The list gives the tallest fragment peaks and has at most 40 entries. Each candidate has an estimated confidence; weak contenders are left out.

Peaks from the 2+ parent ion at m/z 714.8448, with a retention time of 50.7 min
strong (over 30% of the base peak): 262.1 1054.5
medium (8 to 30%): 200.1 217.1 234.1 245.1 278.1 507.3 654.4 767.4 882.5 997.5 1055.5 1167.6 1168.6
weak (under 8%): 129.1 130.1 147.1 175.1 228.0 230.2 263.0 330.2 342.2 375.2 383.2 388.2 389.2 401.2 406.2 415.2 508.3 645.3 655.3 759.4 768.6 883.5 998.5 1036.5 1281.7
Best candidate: FNIGDDLFTQMK (confidence 0.99)
Formula: C64H97N15O20S; Calculated mass: 1427.6755 Da; Mass error: -0.3 ppm; Bonds covered: 11 of 11; Protein match: Glucanase (Ccel_0732, B8I7V4); Protein positions: 305-316; Organism: Ruminiclostridium cellulolyticum; Neutral mass: 1427.675 Da
Matched peaks: {"129.1": "y1-H2O", "147.1": "y1", "234.1": "a2", "245.1": "b2-NH3", "262.1": "b2", "278.1": "y2", "375.2": "b3", "388.2": "y3-H2O", "389.2": "y3-NH3", "406.2": "y3", "415.2": "b4-NH3", "507.3": "y4", "508.3": "y4 isotope", "645.3": "b6-NH3", "654.4": "y5", "655.3": "y5 isotope", "767.4": "y6", "768.6": "y6 isotope", "882.5": "y7", "883.5": "y7 isotope", "997.5": "y8", "998.5": "y8 isotope", "1036.5": "y9-H2O", "1054.5": "y9", "1055.5": "y9 isotope", "1167.6": "y10", "1168.6": "y10 isotope", "1281.7": "y11"}

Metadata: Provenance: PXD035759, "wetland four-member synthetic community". Conditions of this sample: organism: Ruminiclostridium cellulolyticum + Desulfovibrio vulgaris + Methanospirillum hungatei + Methanosaeta concilii; strain: H10 + Hildenborough + JF-1 + GP6; material: cells (quad-culture cell pellet); medium: modified VM medium with 10 g/L cellulose. Digest: trypsin. Mass spectrometer LTQ Orbitrap Elite, fragmentation HCD. Expect fragment mass errors of up to 0.5 m/z.